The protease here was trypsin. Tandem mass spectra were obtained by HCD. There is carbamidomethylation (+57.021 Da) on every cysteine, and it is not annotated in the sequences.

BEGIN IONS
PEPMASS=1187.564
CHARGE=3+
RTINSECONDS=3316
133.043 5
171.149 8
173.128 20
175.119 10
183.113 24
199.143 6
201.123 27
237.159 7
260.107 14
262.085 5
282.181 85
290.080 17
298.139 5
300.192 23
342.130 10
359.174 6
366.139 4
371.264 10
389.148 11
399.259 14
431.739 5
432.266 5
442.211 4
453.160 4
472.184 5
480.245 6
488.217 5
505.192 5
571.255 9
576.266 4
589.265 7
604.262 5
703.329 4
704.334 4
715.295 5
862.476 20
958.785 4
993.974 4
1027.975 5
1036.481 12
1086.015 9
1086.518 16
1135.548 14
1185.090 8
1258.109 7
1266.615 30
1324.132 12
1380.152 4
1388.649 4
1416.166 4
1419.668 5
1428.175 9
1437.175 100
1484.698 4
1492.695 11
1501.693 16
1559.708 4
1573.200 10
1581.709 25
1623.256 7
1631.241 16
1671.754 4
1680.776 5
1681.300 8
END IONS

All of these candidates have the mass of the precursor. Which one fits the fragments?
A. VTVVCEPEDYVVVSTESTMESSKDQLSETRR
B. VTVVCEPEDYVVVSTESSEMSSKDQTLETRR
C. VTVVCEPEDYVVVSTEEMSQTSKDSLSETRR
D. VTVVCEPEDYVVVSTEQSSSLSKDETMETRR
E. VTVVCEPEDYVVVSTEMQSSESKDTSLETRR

(E)

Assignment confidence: 0.99
Fragment assignments: 133.04 is imm(C(cam)), 171.15 is int VV-CO, 173.13 is a2, 175.12 is y1, 183.11 is b2-H2O, 199.14 is int VV, 201.12 is b2, 260.11 is int VC, 262.09 is int CE-CO, 282.18 is b3-H2O, 290.08 is int CE, 300.19 is b3, 342.13 is int PED, 359.17 is int VVC, 371.26 is a4, 389.15 is int VCE, 399.26 is b4, 431.74 is y7^2+, 432.27 is y3, 480.25 is y8-H2O^2+, 488.22 is int VVCE, 505.19 is int PEDY, 604.26 is int PEDYV, 703.33 is int PEDYVV, 862.48 is y7, 1027.98 is y18-NH3^2+, 1036.48 is y18^2+, 1086.02 is y19^2+, 1086.52 is y19^2+ isotope, 1135.55 is y20^2+, 1185.09 is y21^2+, 1258.11 is y22-NH3^2+, 1266.62 is y22^2+, 1324.13 is y23^2+, 1388.65 is y24^2+, 1428.18 is y25-H2O^2+, 1437.18 is y25^2+, 1492.70 is y26-H2O^2+, 1501.69 is y26^2+, 1573.20 is y27-NH3^2+, 1581.71 is y27^2+, 1631.24 is y28^2+, 1680.78 is y29^2+